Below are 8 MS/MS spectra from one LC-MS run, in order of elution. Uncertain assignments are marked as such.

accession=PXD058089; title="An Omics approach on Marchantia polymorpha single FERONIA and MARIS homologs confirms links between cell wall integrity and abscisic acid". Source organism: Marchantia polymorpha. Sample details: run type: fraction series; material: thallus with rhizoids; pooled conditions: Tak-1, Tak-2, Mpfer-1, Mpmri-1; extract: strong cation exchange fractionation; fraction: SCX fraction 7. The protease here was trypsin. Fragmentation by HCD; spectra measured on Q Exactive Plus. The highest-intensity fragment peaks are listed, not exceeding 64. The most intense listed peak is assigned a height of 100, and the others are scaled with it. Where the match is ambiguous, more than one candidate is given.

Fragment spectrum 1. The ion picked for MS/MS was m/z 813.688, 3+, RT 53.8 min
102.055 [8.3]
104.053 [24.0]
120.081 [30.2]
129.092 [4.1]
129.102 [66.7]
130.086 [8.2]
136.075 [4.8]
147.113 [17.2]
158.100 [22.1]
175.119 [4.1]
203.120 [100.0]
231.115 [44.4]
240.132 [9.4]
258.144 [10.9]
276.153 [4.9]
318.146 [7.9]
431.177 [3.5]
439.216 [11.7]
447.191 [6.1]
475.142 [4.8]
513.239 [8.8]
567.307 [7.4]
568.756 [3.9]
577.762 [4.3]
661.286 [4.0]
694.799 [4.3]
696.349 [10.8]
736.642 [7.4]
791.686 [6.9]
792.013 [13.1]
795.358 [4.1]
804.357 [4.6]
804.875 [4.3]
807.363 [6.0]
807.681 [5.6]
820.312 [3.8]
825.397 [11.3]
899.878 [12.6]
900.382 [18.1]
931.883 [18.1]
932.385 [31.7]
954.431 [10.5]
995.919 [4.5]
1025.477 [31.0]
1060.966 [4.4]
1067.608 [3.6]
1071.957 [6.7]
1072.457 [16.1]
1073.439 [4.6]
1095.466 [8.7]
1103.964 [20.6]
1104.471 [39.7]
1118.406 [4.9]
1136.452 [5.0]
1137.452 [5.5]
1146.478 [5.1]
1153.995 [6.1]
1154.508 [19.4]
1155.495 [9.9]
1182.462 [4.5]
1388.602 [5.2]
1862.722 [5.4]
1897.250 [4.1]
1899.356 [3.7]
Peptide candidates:
1. MVSEKPM[+15.9949]DDSFEAEEEKYEK at M+2 | strong
Theoretical neutral mass: 2436.0349 Da | Precursor neutral mass: 2438.042 Da (M+2 peak)
Assigned peaks:
102.055 [8.3] (imm. E)
104.053 [24.0] (imm. M)
120.081 [30.2] (imm. F)
129.092 [4.1] (unknown)
129.102 [66.7] (y1-H2O)
130.086 [8.2] (y1-NH3)
136.075 [4.8] (imm. Y)
147.113 [17.2] (y1)
158.100 [22.1] (unknown)
175.119 [4.1] (unknown)
203.120 [100.0] (a2)
231.115 [44.4] (b2)
240.132 [9.4] (unknown)
258.144 [10.9] (y2-H2O)
276.153 [4.9] (y2)
318.146 [7.9] (b3)
431.177 [3.5] (unknown)
439.216 [11.7] (y3)
447.191 [6.1] (b4)
475.142 [4.8] (PM[+15.9949]DD internal)
513.239 [8.8] (y8²⁺)
567.307 [7.4] (y4)
568.756 [3.9] (y9-H2O²⁺)
577.762 [4.3] (y9²⁺)
661.286 [4.0] (unknown)
694.799 [4.3] (y11²⁺)
696.349 [10.8] (y5)
736.642 [7.4] (unknown)
791.686 [6.9] (prec-CH4SO³⁺)
792.013 [13.1] (unknown)
795.358 [4.1] (unknown)
804.357 [4.6] (unknown)
804.875 [4.3] (unknown)
807.363 [6.0] (unknown)
807.681 [5.6] (unknown)
820.312 [3.8] (unknown)
825.397 [11.3] (y6)
899.878 [12.6] (y15-CH4SO²⁺)
900.382 [18.1] (y15-CH4SO²⁺ iso1)
931.883 [18.1] (y15²⁺)
932.385 [31.7] (y15²⁺ iso1)
954.431 [10.5] (y7)
995.919 [4.5] (y16²⁺)
1025.477 [31.0] (y8)
1060.966 [4.4] (unknown)
1067.608 [3.6] (unknown)
1071.957 [6.7] (y18-CH4SO²⁺)
1072.457 [16.1] (b18-H2O²⁺)
1073.439 [4.6] (unknown)
1095.466 [8.7] (y18-NH3²⁺)
1103.964 [20.6] (y18²⁺)
1104.471 [39.7] (y18²⁺ iso1)
1118.406 [4.9] (unknown)
1136.452 [5.0] (b10)
1137.452 [5.5] (b19-NH3²⁺)
1146.478 [5.1] (unknown)
1153.995 [6.1] (unknown)
1154.508 [19.4] (y9)
1155.495 [9.9] (unknown)
1182.462 [4.5] (unknown)
1388.602 [5.2] (y11)
1862.722 [5.4] (y15)
1897.250 [4.1] (unknown)
1899.356 [3.7] (unknown)

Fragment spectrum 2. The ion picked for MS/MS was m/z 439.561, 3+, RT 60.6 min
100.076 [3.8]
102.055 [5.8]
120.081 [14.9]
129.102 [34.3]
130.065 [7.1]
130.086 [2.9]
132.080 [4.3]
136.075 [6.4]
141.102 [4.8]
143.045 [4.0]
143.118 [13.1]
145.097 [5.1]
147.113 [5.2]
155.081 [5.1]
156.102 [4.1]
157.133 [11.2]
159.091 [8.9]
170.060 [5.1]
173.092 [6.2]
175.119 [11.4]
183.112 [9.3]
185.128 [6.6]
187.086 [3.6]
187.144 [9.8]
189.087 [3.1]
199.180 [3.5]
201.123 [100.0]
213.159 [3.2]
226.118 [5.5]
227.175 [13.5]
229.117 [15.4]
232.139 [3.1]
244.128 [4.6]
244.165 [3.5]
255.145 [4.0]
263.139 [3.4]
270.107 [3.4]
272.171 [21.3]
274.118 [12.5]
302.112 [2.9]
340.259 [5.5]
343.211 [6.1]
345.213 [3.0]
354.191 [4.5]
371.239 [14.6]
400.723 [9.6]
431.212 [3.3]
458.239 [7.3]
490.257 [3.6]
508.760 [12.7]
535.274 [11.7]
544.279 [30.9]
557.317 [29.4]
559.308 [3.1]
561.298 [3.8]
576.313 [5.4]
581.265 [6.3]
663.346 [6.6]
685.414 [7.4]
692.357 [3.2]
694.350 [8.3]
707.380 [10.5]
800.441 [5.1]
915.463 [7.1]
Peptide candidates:
1. DLATDDKWVPR at M+1 | very strong
Theoretical neutral mass: 1314.6568 Da | Precursor neutral mass: 1315.661 Da (M+1 peak)
Assigned peaks:
100.076 [3.8] (unknown)
102.055 [5.8] (unknown)
120.081 [14.9] (unknown)
129.102 [34.3] (unknown)
130.065 [7.1] (unknown)
130.086 [2.9] (unknown)
132.080 [4.3] (unknown)
136.075 [6.4] (unknown)
141.102 [4.8] (unknown)
143.045 [4.0] (unknown)
143.118 [13.1] (unknown)
145.097 [5.1] (AT-CO internal)
147.113 [5.2] (unknown)
155.081 [5.1] (AT-H2O internal)
156.102 [4.1] (unknown)
157.133 [11.2] (LA-CO internal)
159.091 [8.9] (imm. W)
170.060 [5.1] (unknown)
173.092 [6.2] (AT internal)
175.119 [11.4] (y1)
183.112 [9.3] (unknown)
185.128 [6.6] (LA internal)
187.086 [3.6] (unknown)
187.144 [9.8] (unknown)
189.087 [3.1] (unknown)
199.180 [3.5] (unknown)
201.123 [100.0] (a2)
213.159 [3.2] (unknown)
226.118 [5.5] (unknown)
227.175 [13.5] (unknown)
229.117 [15.4] (b2)
232.139 [3.1] (unknown)
244.128 [4.6] (DK internal)
244.165 [3.5] (unknown)
255.145 [4.0] (y2-NH3)
263.139 [3.4] (unknown)
270.107 [3.4] (unknown)
272.171 [21.3] (y2)
274.118 [12.5] (unknown)
302.112 [2.9] (unknown)
340.259 [5.5] (unknown)
343.211 [6.1] (y5²⁺)
345.213 [3.0] (unknown)
354.191 [4.5] (unknown)
371.239 [14.6] (y3)
400.723 [9.6] (y6²⁺)
431.212 [3.3] (unknown)
458.239 [7.3] (y7²⁺)
490.257 [3.6] (unknown)
508.760 [12.7] (y8²⁺)
535.274 [11.7] (y9-H2O²⁺)
544.279 [30.9] (y9²⁺)
557.317 [29.4] (y4)
559.308 [3.1] (unknown)
561.298 [3.8] (unknown)
576.313 [5.4] (unknown)
581.265 [6.3] (unknown)
663.346 [6.6] (unknown)
685.414 [7.4] (y5)
692.357 [3.2] (unknown)
694.350 [8.3] (unknown)
707.380 [10.5] (unknown)
800.441 [5.1] (y6)
915.463 [7.1] (y7)

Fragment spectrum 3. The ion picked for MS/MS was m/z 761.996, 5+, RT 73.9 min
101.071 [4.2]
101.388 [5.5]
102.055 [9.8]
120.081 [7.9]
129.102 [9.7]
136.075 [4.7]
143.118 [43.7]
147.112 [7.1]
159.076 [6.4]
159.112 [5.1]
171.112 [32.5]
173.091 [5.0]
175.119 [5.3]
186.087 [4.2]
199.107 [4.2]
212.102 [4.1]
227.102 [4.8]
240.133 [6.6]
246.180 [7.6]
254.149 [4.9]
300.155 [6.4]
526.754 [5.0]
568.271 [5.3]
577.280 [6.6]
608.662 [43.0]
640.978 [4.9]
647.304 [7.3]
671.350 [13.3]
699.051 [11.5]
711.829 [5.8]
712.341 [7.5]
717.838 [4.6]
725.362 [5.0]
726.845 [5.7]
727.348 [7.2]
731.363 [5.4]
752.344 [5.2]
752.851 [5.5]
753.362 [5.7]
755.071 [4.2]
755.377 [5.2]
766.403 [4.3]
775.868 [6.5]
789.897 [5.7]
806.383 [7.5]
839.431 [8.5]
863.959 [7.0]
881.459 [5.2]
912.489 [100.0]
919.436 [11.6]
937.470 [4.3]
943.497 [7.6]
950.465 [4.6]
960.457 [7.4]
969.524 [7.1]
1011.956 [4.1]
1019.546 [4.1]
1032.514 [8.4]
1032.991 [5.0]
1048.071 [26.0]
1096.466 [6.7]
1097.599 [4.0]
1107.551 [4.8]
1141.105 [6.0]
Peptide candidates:
1. GLEPPRVEASAEDTASVGTIPPVSKDEKPTEAAVEVK at M+2 | strong
Theoretical neutral mass: 3802.9476 Da | Precursor neutral mass: 3804.944 Da (M+2 peak)
Assigned peaks:
101.071 [4.2] (unknown)
101.388 [5.5] (unknown)
102.055 [9.8] (imm. E)
120.081 [7.9] (unknown)
129.102 [9.7] (y1-H2O)
136.075 [4.7] (unknown)
143.118 [43.7] (a2)
147.112 [7.1] (y1)
159.076 [6.4] (AS internal)
159.112 [5.1] (unknown)
171.112 [32.5] (b2)
173.091 [5.0] (TA internal)
175.119 [5.3] (unknown)
186.087 [4.2] (unknown)
199.107 [4.2] (PT internal)
212.102 [4.1] (unknown)
227.102 [4.8] (EP internal)
240.133 [6.6] (unknown)
246.180 [7.6] (y2)
254.149 [4.9] (unknown)
300.155 [6.4] (b3)
526.754 [5.0] (unknown)
568.271 [5.3] (unknown)
577.280 [6.6] (unknown)
608.662 [43.0] (y17³⁺)
640.978 [4.9] (unknown)
647.304 [7.3] (unknown)
671.350 [13.3] (unknown)
699.051 [11.5] (y20³⁺)
711.829 [5.8] (unknown)
712.341 [7.5] (unknown)
717.838 [4.6] (b14-H2O²⁺)
725.362 [5.0] (unknown)
726.845 [5.7] (b14²⁺)
727.348 [7.2] (b14²⁺ iso1)
731.363 [5.4] (unknown)
752.344 [5.2] (unknown)
752.851 [5.5] (unknown)
753.362 [5.7] (b15-H2O²⁺)
755.071 [4.2] (unknown)
755.377 [5.2] (unknown)
766.403 [4.3] (unknown)
775.868 [6.5] (unknown)
789.897 [5.7] (unknown)
806.383 [7.5] (unknown)
839.431 [8.5] (unknown)
863.959 [7.0] (y16²⁺)
881.459 [5.2] (unknown)
912.489 [100.0] (y17²⁺)
919.436 [11.6] (unknown)
937.470 [4.3] (unknown)
943.497 [7.6] (y9)
950.465 [4.6] (unknown)
960.457 [7.4] (unknown)
969.524 [7.1] (unknown)
1011.956 [4.1] (unknown)
1019.546 [4.1] (y19²⁺)
1032.514 [8.4] (unknown)
1032.991 [5.0] (unknown)
1048.071 [26.0] (y20²⁺)
1096.466 [6.7] (unknown)
1097.599 [4.0] (y21²⁺)
1107.551 [4.8] (unknown)
1141.105 [6.0] (y22²⁺)

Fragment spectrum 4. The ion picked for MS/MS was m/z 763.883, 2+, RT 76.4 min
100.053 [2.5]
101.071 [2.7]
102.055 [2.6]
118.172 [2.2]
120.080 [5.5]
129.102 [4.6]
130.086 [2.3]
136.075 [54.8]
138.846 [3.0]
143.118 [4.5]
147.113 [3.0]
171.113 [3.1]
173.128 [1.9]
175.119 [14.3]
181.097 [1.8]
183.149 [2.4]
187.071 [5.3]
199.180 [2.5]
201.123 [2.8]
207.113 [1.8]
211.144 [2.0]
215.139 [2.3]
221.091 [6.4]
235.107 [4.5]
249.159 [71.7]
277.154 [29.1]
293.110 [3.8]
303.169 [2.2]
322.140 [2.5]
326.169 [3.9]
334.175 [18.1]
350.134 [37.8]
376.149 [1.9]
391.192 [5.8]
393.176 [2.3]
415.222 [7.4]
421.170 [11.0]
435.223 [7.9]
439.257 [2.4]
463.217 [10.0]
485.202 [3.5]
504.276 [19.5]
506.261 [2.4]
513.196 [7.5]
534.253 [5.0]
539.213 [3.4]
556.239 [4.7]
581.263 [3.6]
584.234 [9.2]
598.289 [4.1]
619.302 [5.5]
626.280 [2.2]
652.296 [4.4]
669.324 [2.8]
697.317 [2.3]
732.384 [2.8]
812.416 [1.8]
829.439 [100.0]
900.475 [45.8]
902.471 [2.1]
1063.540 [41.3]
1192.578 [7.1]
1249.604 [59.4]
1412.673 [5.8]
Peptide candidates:
1. IYGEYAPLDISER at M+1 | very strong
Theoretical neutral mass: 1524.7460 Da | Precursor neutral mass: 1525.751 Da (M+1 peak)
Assigned peaks:
100.053 [2.5] (unknown)
101.071 [2.7] (unknown)
102.055 [2.6] (imm. E)
118.172 [2.2] (unknown)
120.080 [5.5] (unknown)
129.102 [4.6] (unknown)
130.086 [2.3] (unknown)
136.075 [54.8] (imm. Y)
138.846 [3.0] (unknown)
143.118 [4.5] (unknown)
147.113 [3.0] (unknown)
171.113 [3.1] (unknown)
173.128 [1.9] (IS-CO internal)
175.119 [14.3] (y1)
181.097 [1.8] (unknown)
183.149 [2.4] (PL-CO internal)
187.071 [5.3] (GE internal)
199.180 [2.5] (unknown)
201.123 [2.8] (IS internal)
207.113 [1.8] (YA-CO internal)
211.144 [2.0] (PL internal)
215.139 [2.3] (unknown)
221.091 [6.4] (YG internal)
235.107 [4.5] (YA internal)
249.159 [71.7] (a2)
277.154 [29.1] (b2)
293.110 [3.8] (EY internal)
303.169 [2.2] (unknown)
322.140 [2.5] (unknown)
326.169 [3.9] (PLD internal)
334.175 [18.1] (b3)
350.134 [37.8] (YGE internal)
376.149 [1.9] (unknown)
391.192 [5.8] (y3)
393.176 [2.3] (unknown)
415.222 [7.4] (y7²⁺)
421.170 [11.0] (GEYA internal)
435.223 [7.9] (a4)
439.257 [2.4] (PLDI internal)
463.217 [10.0] (b4)
485.202 [3.5] (unknown)
504.276 [19.5] (y4)
506.261 [2.4] (unknown)
513.196 [7.5] (YGEY internal)
534.253 [5.0] (unknown)
539.213 [3.4] (unknown)
556.239 [4.7] (unknown)
581.263 [3.6] (unknown)
584.234 [9.2] (unknown)
598.289 [4.1] (a5)
619.302 [5.5] (y5)
626.280 [2.2] (b5)
652.296 [4.4] (unknown)
669.324 [2.8] (a6)
697.317 [2.3] (b6)
732.384 [2.8] (y6)
812.416 [1.8] (y7-NH3)
829.439 [100.0] (y7)
900.475 [45.8] (y8)
902.471 [2.1] (unknown)
1063.540 [41.3] (y9)
1192.578 [7.1] (y10)
1249.604 [59.4] (y11)
1412.673 [5.8] (y12)

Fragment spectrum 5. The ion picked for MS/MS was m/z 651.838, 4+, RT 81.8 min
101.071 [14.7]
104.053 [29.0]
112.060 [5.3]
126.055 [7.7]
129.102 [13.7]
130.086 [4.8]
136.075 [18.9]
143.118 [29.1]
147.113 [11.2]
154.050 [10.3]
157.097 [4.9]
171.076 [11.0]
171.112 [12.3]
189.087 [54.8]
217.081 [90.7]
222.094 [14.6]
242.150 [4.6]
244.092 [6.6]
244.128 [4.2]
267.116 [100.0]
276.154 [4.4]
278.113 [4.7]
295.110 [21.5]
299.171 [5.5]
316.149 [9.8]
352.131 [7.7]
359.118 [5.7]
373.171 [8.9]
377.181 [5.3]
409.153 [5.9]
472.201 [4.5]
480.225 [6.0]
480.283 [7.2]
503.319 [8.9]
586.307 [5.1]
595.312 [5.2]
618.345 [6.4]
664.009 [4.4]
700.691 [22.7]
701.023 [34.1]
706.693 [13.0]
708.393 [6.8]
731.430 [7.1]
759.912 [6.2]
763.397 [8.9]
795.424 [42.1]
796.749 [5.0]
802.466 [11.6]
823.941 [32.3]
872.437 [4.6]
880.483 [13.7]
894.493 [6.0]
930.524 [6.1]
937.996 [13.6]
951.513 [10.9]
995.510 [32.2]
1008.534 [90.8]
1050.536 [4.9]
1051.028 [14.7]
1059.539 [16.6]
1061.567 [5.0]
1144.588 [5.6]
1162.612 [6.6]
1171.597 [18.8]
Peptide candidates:
1. SEVGIQDDLGADKLTMQALDKVEK at M+1 | very strong
Theoretical neutral mass: 2602.3160 Da | Precursor neutral mass: 2603.323 Da (M+1 peak)
Assigned peaks:
101.071 [14.7] (imm. Q)
104.053 [29.0] (imm. M)
112.060 [5.3] (unknown)
126.055 [7.7] (unknown)
129.102 [13.7] (y1-H2O)
130.086 [4.8] (y1-NH3)
136.075 [18.9] (unknown)
143.118 [29.1] (GI-CO internal)
147.113 [11.2] (y1)
154.050 [10.3] (unknown)
157.097 [4.9] (VG internal)
171.076 [11.0] (unknown)
171.112 [12.3] (GI internal)
189.087 [54.8] (a2)
217.081 [90.7] (b2)
222.094 [14.6] (unknown)
242.150 [4.6] (IQ internal)
244.092 [6.6] (QD internal)
244.128 [4.2] (DK internal)
267.116 [100.0] (unknown)
276.154 [4.4] (y2)
278.113 [4.7] (unknown)
295.110 [21.5] (unknown)
299.171 [5.5] (GIQ internal)
316.149 [9.8] (b3)
352.131 [7.7] (unknown)
359.118 [5.7] (QDD internal)
373.171 [8.9] (b4)
377.181 [5.3] (unknown)
409.153 [5.9] (unknown)
472.201 [4.5] (IQDD internal)
480.225 [6.0] (unknown)
480.283 [7.2] (unknown)
503.319 [8.9] (y4)
586.307 [5.1] (unknown)
595.312 [5.2] (unknown)
618.345 [6.4] (y5)
664.009 [4.4] (y18³⁺)
700.691 [22.7] (unknown)
701.023 [34.1] (unknown)
706.693 [13.0] (y19³⁺)
708.393 [6.8] (unknown)
731.430 [7.1] (y6)
759.912 [6.2] (y13²⁺)
763.397 [8.9] (y21³⁺)
795.424 [42.1] (y14²⁺)
796.749 [5.0] (unknown)
802.466 [11.6] (y7)
823.941 [32.3] (y15²⁺)
872.437 [4.6] (unknown)
880.483 [13.7] (y16²⁺)
894.493 [6.0] (unknown)
930.524 [6.1] (y8)
937.996 [13.6] (y17²⁺)
951.513 [10.9] (unknown)
995.510 [32.2] (y18²⁺)
1008.534 [90.8] (unknown)
1050.536 [4.9] (y19-H2O²⁺)
1051.028 [14.7] (unknown)
1059.539 [16.6] (y19²⁺)
1061.567 [5.0] (y9)
1144.588 [5.6] (y21²⁺)
1162.612 [6.6] (y10)
1171.597 [18.8] (unknown)

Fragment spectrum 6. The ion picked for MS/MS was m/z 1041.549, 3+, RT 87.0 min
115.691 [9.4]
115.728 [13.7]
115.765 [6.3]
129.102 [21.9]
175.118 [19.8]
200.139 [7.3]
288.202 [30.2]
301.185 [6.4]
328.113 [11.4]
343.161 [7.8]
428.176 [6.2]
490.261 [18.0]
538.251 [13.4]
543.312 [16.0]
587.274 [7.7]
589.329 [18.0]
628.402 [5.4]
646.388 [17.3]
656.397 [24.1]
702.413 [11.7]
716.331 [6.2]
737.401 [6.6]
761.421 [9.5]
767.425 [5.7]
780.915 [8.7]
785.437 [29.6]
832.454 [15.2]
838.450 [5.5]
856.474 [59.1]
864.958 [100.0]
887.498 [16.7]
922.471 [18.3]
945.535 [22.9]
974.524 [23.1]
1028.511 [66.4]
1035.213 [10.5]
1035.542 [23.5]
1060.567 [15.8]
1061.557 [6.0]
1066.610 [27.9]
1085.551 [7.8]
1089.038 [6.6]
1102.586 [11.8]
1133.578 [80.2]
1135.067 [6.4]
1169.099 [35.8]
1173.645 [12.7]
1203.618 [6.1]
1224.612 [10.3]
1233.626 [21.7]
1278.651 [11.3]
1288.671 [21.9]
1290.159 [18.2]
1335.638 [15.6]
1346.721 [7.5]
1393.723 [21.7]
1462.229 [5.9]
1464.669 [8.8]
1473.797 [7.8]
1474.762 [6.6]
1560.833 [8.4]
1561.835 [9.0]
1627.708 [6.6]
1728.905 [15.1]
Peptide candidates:
1. KATELLEAPLPDDPASGKDLDLADVTSLAR at M+1 | very strong
Theoretical neutral mass: 3120.6190 Da | From protein: MalT-like TPR region domain-containing protein (Mp_1g27260, A0AAF6AUT6) | Residues: 395-424 | Precursor neutral mass: 3121.625 Da (M+1 peak)
Assigned peaks:
115.691 [9.4] (unknown)
115.728 [13.7] (unknown)
115.765 [6.3] (unknown)
129.102 [21.9] (unknown)
175.118 [19.8] (y1)
200.139 [7.3] (b2)
288.202 [30.2] (unknown)
301.185 [6.4] (b3)
328.113 [11.4] (PDD internal)
343.161 [7.8] (unknown)
428.176 [6.2] (unknown)
490.261 [18.0] (unknown)
538.251 [13.4] (PLPDD internal)
543.312 [16.0] (b5)
587.274 [7.7] (unknown)
589.329 [18.0] (unknown)
628.402 [5.4] (a6)
646.388 [17.3] (y6)
656.397 [24.1] (b6)
702.413 [11.7] (unknown)
716.331 [6.2] (unknown)
737.401 [6.6] (y14²⁺)
761.421 [9.5] (y7)
767.425 [5.7] (b7-H2O)
780.915 [8.7] (y15²⁺)
785.437 [29.6] (b7)
832.454 [15.2] (y8)
838.450 [5.5] (unknown)
856.474 [59.1] (b8)
864.958 [100.0] (y17²⁺)
887.498 [16.7] (unknown)
922.471 [18.3] (y18²⁺)
945.535 [22.9] (y9)
974.524 [23.1] (unknown)
1028.511 [66.4] (y20²⁺)
1035.213 [10.5] (prec-H2O³⁺)
1035.542 [23.5] (prec-NH3³⁺)
1060.567 [15.8] (y10)
1061.557 [6.0] (unknown)
1066.610 [27.9] (b10)
1085.551 [7.8] (unknown)
1089.038 [6.6] (b21²⁺)
1102.586 [11.8] (unknown)
1133.578 [80.2] (y22²⁺)
1135.067 [6.4] (unknown)
1169.099 [35.8] (y23²⁺)
1173.645 [12.7] (y11)
1203.618 [6.1] (unknown)
1224.612 [10.3] (y24-H2O²⁺)
1233.626 [21.7] (y24²⁺)
1278.651 [11.3] (unknown)
1288.671 [21.9] (y12)
1290.159 [18.2] (y25²⁺)
1335.638 [15.6] (unknown)
1346.721 [7.5] (unknown)
1393.723 [21.7] (b13)
1462.229 [5.9] (unknown)
1464.669 [8.8] (unknown)
1473.797 [7.8] (y14)
1474.762 [6.6] (unknown)
1560.833 [8.4] (y15)
1561.835 [9.0] (y15 iso1)
1627.708 [6.6] (unknown)
1728.905 [15.1] (y17)

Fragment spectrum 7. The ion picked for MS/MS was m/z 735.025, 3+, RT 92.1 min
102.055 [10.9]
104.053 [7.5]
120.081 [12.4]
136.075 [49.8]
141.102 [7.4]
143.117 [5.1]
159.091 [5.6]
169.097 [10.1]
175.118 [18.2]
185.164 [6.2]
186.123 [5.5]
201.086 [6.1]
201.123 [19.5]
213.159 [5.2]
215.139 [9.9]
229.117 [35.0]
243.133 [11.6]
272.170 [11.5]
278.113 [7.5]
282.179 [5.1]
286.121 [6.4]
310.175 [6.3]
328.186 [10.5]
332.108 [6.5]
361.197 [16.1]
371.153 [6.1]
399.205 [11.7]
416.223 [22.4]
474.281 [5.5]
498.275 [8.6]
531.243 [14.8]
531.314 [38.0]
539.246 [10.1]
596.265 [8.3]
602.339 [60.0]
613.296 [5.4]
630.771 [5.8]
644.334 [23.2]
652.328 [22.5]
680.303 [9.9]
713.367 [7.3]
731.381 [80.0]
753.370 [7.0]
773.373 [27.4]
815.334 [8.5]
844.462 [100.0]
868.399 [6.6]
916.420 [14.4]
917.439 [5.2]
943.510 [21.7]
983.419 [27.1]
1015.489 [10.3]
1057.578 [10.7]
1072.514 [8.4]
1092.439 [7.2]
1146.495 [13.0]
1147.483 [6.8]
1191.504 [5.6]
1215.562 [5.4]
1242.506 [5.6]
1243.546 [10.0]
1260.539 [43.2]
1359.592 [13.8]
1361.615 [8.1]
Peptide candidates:
1. PAPGSELTDDYNVLEAGLWR | very strong
Theoretical neutral mass: 2202.0593 Da | Precursor neutral mass: 2202.053 Da
Assigned peaks:
102.055 [10.9] (imm. E)
104.053 [7.5] (unknown)
120.081 [12.4] (unknown)
136.075 [49.8] (imm. Y)
141.102 [7.4] (a2)
143.117 [5.1] (unknown)
159.091 [5.6] (imm. W)
169.097 [10.1] (b2)
175.118 [18.2] (y1)
185.164 [6.2] (VL-CO internal)
186.123 [5.5] (unknown)
201.086 [6.1] (EA internal)
201.123 [19.5] (unknown)
213.159 [5.2] (VL internal)
215.139 [9.9] (LT internal)
229.117 [35.0] (unknown)
243.133 [11.6] (EL internal)
272.170 [11.5] (unknown)
278.113 [7.5] (YN internal)
282.179 [5.1] (unknown)
286.121 [6.4] (unknown)
310.175 [6.3] (unknown)
328.186 [10.5] (unknown)
332.108 [6.5] (TDD internal)
361.197 [16.1] (y2)
371.153 [6.1] (PGSE internal)
399.205 [11.7] (unknown)
416.223 [22.4] (unknown)
474.281 [5.5] (y3)
498.275 [8.6] (unknown)
531.243 [14.8] (unknown)
531.314 [38.0] (unknown)
539.246 [10.1] (b6)
596.265 [8.3] (unknown)
602.339 [60.0] (y5)
613.296 [5.4] (unknown)
630.771 [5.8] (unknown)
644.334 [23.2] (unknown)
652.328 [22.5] (b7)
680.303 [9.9] (unknown)
713.367 [7.3] (y6-H2O)
731.381 [80.0] (y6)
753.370 [7.0] (b8)
773.373 [27.4] (unknown)
815.334 [8.5] (unknown)
844.462 [100.0] (y7)
868.399 [6.6] (b9)
916.420 [14.4] (unknown)
917.439 [5.2] (unknown)
943.510 [21.7] (unknown)
983.419 [27.1] (b10)
1015.489 [10.3] (unknown)
1057.578 [10.7] (y9)
1072.514 [8.4] (unknown)
1092.439 [7.2] (unknown)
1146.495 [13.0] (b11)
1147.483 [6.8] (unknown)
1191.504 [5.6] (unknown)
1215.562 [5.4] (unknown)
1242.506 [5.6] (b12-H2O)
1243.546 [10.0] (unknown)
1260.539 [43.2] (b12)
1359.592 [13.8] (b13)
1361.615 [8.1] (unknown)

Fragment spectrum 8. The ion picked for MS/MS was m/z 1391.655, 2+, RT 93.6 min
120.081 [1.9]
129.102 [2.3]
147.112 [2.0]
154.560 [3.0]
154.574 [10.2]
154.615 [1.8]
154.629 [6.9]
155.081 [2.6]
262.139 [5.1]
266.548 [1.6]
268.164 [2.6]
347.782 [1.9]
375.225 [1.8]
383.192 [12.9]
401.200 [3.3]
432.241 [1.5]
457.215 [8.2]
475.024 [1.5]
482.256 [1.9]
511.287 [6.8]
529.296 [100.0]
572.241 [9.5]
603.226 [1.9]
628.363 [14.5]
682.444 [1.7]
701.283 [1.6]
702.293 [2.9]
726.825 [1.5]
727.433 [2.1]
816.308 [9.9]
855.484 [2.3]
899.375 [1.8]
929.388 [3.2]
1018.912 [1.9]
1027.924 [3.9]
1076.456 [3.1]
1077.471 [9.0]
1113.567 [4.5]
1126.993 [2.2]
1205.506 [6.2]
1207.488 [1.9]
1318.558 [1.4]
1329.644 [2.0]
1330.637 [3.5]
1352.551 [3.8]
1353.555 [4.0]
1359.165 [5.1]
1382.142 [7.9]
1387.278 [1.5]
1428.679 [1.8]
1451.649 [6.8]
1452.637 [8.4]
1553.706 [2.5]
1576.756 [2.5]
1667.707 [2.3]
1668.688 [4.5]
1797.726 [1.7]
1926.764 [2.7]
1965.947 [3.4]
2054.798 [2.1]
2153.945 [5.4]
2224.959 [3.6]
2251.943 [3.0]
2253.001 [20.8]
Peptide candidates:
1. RGQDDEDLFEFVTDEEQVVPGLDK at M+2 | weak
2. RGQDDEDLFEFVTDEEQ[+0.9840]VVPGLDK at M+1 | weak
Deamidation and a 13C precursor both add about 1 Da.
From protein: peptidylprolyl isomerase (AXG93_2490s1560, A0A176W7I9) | Residues: 317-340 | Precursor neutral mass: 2781.295 Da (M+2 peak)
Assigned peaks for the first candidate:
120.081 [1.9] (imm. F)
129.102 [2.3] (y1-H2O)
147.112 [2.0] (y1)
154.560 [3.0] (unknown)
154.574 [10.2] (unknown)
154.615 [1.8] (unknown)
154.629 [6.9] (unknown)
155.081 [2.6] (PG internal)
262.139 [5.1] (y2)
266.548 [1.6] (unknown)
268.164 [2.6] (PGL internal)
347.782 [1.9] (unknown)
375.225 [1.8] (y3)
383.192 [12.9] (PGLD internal)
401.200 [3.3] (unknown)
432.241 [1.5] (y4)
457.215 [8.2] (b4)
475.024 [1.5] (unknown)
482.256 [1.9] (unknown)
511.287 [6.8] (y5-H2O)
529.296 [100.0] (y5)
572.241 [9.5] (b5)
603.226 [1.9] (unknown)
628.363 [14.5] (y6)
682.444 [1.7] (unknown)
701.283 [1.6] (b6)
702.293 [2.9] (unknown)
726.825 [1.5] (unknown)
727.433 [2.1] (y7)
816.308 [9.9] (b7)
855.484 [2.3] (y8)
899.375 [1.8] (unknown)
929.388 [3.2] (b8)
1018.912 [1.9] (b17-NH3²⁺)
1027.924 [3.9] (unknown)
1076.456 [3.1] (b9)
1077.471 [9.0] (unknown)
1113.567 [4.5] (y10)
1126.993 [2.2] (unknown)
1205.506 [6.2] (b10)
1207.488 [1.9] (unknown)
1318.558 [1.4] (unknown)
1329.644 [2.0] (y12)
1330.637 [3.5] (y12 iso1)
1352.551 [3.8] (b11)
1353.555 [4.0] (b11 iso1)
1359.165 [5.1] (unknown)
1382.142 [7.9] (prec-NH3²⁺)
1387.278 [1.5] (unknown)
1428.679 [1.8] (unknown)
1451.649 [6.8] (b12)
1452.637 [8.4] (unknown)
1553.706 [2.5] (unknown)
1576.756 [2.5] (unknown)
1667.707 [2.3] (b14)
1668.688 [4.5] (unknown)
1797.726 [1.7] (unknown)
1926.764 [2.7] (unknown)
1965.947 [3.4] (unknown)
2054.798 [2.1] (unknown)
2153.945 [5.4] (unknown)
2224.959 [3.6] (unknown)
2251.943 [3.0] (unknown)
2253.001 [20.8] (unknown)